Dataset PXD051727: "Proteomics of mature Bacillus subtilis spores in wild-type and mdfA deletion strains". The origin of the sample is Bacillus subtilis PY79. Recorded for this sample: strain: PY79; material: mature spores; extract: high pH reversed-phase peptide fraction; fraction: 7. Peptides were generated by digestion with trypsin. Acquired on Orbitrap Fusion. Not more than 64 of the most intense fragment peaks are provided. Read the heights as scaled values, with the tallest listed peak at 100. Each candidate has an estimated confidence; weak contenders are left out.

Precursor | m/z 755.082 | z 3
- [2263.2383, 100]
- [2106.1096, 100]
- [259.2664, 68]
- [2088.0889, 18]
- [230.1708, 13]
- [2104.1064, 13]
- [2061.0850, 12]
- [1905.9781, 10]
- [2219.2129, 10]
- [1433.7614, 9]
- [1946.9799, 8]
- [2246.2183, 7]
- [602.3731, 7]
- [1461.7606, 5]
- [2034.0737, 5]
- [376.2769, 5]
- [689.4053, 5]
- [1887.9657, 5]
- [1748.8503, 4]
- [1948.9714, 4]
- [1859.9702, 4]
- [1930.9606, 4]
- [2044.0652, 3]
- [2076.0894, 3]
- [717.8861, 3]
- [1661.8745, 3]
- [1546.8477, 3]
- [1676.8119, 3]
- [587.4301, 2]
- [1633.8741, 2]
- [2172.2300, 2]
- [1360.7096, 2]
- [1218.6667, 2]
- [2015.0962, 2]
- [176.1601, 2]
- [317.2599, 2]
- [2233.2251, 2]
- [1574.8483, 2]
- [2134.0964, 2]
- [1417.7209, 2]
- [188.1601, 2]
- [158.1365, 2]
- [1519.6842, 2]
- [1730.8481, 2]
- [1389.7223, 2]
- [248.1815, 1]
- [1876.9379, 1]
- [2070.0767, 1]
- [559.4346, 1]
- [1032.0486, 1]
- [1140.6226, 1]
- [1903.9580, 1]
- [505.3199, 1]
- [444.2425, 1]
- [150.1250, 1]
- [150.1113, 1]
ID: no reliable match
Neutral mass: 2262.224 Da